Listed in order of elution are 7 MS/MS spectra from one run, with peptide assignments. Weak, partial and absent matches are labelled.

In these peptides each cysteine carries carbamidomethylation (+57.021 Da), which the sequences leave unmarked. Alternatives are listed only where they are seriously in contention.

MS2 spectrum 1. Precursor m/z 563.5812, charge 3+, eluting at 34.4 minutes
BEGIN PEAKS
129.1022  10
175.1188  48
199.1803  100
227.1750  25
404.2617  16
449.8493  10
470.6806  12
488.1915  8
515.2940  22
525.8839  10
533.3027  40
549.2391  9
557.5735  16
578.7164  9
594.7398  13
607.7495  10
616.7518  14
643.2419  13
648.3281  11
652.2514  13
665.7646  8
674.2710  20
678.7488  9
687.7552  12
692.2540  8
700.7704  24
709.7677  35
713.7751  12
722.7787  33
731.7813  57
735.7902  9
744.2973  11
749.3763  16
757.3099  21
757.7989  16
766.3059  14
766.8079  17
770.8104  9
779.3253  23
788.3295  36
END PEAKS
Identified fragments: 175.1188 y1, 199.1803 a2, 227.1750 b2, 404.2617 y3, 449.8493 y11^3, 488.1915 y12^3, 515.2940 y4-H2O, 525.8839 y13^3, 533.3027 y4, 557.5735 prec-H2O^3, 607.7495 y10-H2O^2, 616.7518 y10^2, 648.3281 y5, 665.7646 y11-NH3^2, 674.2710 y11^2, 722.7787 y12-H2O^2, 731.7813 y12^2, 749.3763 y6, 779.3253 y13-H2O^2, 788.3295 y13^2
Top hit: LLDDSQTETDETKR, carrying a calcium ion in place of two protons (+37.947 Da) at an undetermined site - 90%

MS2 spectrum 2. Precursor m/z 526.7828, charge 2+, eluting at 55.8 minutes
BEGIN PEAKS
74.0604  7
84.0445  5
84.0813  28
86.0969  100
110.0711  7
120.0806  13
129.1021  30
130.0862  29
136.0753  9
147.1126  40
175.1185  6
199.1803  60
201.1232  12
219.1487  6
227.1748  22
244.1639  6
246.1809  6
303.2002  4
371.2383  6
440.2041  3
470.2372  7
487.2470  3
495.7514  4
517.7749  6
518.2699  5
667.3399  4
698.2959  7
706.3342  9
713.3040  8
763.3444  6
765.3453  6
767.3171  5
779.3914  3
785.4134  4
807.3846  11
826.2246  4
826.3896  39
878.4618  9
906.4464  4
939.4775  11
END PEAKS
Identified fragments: 74.0604 immonium T, 84.0813 immonium K-NH3, 86.0969 immonium L/I, 129.1021 y1-H2O, 130.0862 y1-NH3, 147.1126 y1, 199.1803 a2, 201.1232 internal TV, 227.1748 b2, 246.1809 y2, 470.2372 y8^2, 517.7749 prec-H2O^2, 518.2699 prec-NH3^2, 706.3342 b6, 713.3040 y6, 779.3914 a7, 807.3846 b7, 826.3896 y7, 878.4618 a8, 906.4464 b8, 939.4775 y8
Top hit: IILNDDTVK with a sodium ion in place of a proton (+21.982 Da); the site is not settled - 90%

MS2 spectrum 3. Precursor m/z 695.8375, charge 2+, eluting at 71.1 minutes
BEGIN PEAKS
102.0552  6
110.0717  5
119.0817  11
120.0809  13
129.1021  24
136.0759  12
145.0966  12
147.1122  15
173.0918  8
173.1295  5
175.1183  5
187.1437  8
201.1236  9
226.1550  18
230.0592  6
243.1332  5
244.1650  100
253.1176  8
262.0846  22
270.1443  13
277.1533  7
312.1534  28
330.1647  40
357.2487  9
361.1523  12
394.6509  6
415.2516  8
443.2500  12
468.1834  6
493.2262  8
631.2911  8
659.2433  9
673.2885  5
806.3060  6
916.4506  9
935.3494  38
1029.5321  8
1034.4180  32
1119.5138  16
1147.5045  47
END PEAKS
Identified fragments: 102.0552 immonium E, 120.0809 immonium F, 129.1021 y1-H2O, 147.1122 y1, 226.1550 y2-H2O, 244.1650 y2, 357.2487 y3, 659.2433 b6, 806.3060 b7, 935.3494 b8, 1034.4180 b9, 1119.5138 a10, 1147.5045 b10
Top hit: M[Oxidation]QE[Dehydrated]NGTFEVLPK - 35%; else M[Oxidation]QENGTFE[Dehydrated]VLPK - 30%; else M[Oxidation]QENGT[Dehydrated]FEVLPK - 25%; else something unlisted - 10%

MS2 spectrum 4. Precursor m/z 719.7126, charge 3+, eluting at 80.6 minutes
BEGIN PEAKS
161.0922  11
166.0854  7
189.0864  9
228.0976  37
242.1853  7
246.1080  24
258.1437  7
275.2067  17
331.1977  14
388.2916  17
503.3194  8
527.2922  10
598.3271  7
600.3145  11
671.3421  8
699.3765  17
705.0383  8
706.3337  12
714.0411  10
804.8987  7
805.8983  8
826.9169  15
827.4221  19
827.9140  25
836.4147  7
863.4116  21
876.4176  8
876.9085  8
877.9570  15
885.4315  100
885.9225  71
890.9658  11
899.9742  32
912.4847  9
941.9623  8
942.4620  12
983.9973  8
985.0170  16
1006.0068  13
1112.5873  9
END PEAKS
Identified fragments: none
Top hit: not identified

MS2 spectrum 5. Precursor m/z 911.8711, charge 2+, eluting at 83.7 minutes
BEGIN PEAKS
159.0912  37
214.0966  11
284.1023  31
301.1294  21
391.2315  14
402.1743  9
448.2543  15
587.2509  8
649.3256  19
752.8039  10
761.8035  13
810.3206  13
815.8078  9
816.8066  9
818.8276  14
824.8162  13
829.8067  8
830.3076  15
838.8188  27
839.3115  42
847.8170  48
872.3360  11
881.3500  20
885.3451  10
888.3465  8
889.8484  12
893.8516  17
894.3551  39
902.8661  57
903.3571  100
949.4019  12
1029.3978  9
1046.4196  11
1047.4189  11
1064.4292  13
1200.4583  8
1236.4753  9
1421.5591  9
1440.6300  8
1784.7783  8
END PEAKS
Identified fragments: 159.0912 immonium W, 284.1023 b2-NH3, 301.1294 b2, 391.2315 y3, 402.1743 b3, 448.2543 y4, 587.2509 b5, 649.3256 y6, 752.8039 y14-H2O^2, 761.8035 y14^2, 810.3206 y15-NH3^2, 818.8276 y15^2, 902.8661 prec-H2O^2, 903.3571 prec-NH3^2, 1046.4196 y9-H2O, 1047.4189 y9-H2O isotope, 1064.4292 y9, 1236.4753 y11, 1421.5591 y13
Top hit: WNTNAGDDYVSNGPFK, carrying a calcium ion in place of two protons (+37.947 Da) at an undetermined site - 90%

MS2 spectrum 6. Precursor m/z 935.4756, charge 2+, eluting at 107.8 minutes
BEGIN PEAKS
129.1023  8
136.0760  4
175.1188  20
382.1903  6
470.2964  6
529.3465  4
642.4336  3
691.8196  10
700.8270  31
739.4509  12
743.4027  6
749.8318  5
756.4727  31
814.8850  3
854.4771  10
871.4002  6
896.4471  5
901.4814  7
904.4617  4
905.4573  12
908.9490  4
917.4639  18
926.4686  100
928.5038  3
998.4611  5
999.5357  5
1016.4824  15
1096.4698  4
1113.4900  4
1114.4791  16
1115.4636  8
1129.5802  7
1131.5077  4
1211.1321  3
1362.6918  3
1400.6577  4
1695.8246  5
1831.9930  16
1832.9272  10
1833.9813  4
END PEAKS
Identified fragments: 136.0760 immonium Y, 175.1188 y1, 470.2964 b4, 529.3465 y5, 642.4336 y6, 691.8196 y13-H2O^2, 700.8270 y13^2, 739.4509 y7-NH3, 749.8318 y14-NH3^2, 756.4727 y7, 814.8850 y15^2, 904.4617 b8, 926.4686 prec-H2O^2, 1096.4698 b10-H2O, 1114.4791 b10, 1400.6577 y13, 1695.8246 b16
Top hit: KLLDYAEAGDNIGALLR with a potassium ion in place of a proton (+37.956 Da) (unlocalised) - 40%; else something unlisted - 60%

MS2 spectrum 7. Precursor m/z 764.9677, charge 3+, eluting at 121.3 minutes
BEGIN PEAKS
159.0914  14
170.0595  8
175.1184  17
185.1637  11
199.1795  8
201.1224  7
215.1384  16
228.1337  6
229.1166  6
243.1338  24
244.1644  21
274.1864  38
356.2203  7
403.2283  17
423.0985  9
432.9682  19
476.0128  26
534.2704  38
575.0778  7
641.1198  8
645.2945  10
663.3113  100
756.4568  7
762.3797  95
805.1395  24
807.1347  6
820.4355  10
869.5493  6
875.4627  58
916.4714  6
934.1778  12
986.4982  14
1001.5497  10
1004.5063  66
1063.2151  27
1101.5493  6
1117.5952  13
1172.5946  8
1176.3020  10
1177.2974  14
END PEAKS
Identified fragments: 175.1184 y1, 201.1224 internal VE-CO, 215.1384 internal EL-CO, 229.1166 internal VE, 243.1338 internal EL, 274.1864 y2, 403.2283 y3, 476.0128 b3, 534.2704 y4, 575.0778 b4, 645.2945 y5-H2O, 663.3113 y5, 762.3797 y6, 805.1395 b6, 875.4627 y7, 934.1778 b7, 986.4982 y8-H2O, 1004.5063 y8, 1063.2151 b8, 1117.5952 y9, 1176.3020 b9, 1177.2974 b9 isotope
Top hit: CDM[Oxidation]VDDEELLELVEMEVR + an iron(III) ion in place of three protons (+52.911 Da) (site open) - 90%

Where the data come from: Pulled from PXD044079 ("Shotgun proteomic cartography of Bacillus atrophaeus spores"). The sample originates from Bacillus atrophaeus ATCC 9372. Sample conditions: strain: ATCC 9372; material: spores; extract: SDS-PAGE single band, trypsin digest. Proteins were digested with trypsin. Spectra were acquired on Q Exactive HF.